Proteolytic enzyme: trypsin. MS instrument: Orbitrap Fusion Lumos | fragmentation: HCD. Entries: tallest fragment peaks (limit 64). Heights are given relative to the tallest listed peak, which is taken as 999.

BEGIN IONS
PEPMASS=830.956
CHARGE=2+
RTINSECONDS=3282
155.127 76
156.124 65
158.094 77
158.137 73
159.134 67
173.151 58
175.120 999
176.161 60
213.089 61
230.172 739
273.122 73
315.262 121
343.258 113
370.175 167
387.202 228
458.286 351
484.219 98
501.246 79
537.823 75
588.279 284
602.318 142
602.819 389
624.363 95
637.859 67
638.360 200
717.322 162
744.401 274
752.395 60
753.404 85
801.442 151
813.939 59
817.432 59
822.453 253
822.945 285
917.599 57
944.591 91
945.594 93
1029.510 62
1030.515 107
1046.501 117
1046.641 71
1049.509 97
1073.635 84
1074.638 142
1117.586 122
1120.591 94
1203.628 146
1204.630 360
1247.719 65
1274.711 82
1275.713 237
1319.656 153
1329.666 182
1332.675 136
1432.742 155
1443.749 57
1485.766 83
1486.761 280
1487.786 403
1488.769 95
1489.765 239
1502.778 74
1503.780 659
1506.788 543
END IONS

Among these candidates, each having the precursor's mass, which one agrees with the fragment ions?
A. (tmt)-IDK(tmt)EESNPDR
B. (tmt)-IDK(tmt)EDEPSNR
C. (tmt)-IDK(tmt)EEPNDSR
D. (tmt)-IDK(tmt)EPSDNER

A ((tmt)-IDK(tmt)EESNPDR). Matches among the b and y ions: 13 for A, 8 for B, 10 for C and 8 for D.

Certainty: 99%
Labelled peaks: [(158.094, "y1-NH3+"), (175.120, "y1+"), (230.172, "whole tag"), (273.122, "y2-NH3+"), (315.262, "a1+"), (343.258, "b1+"), (370.175, "y3-NH3+"), (387.202, "y3+"), (458.286, "b2+"), (484.219, "y4-NH3+"), (501.246, "y4+"), (588.279, "y5+"), (602.318, "y8++"), (637.859, "b7++"), (717.322, "y6+"), (944.591, "b4+"), (945.594, "b4+ 13C"), (1073.635, "b5+"), (1203.628, "y8+"), (1274.711, "b7+")]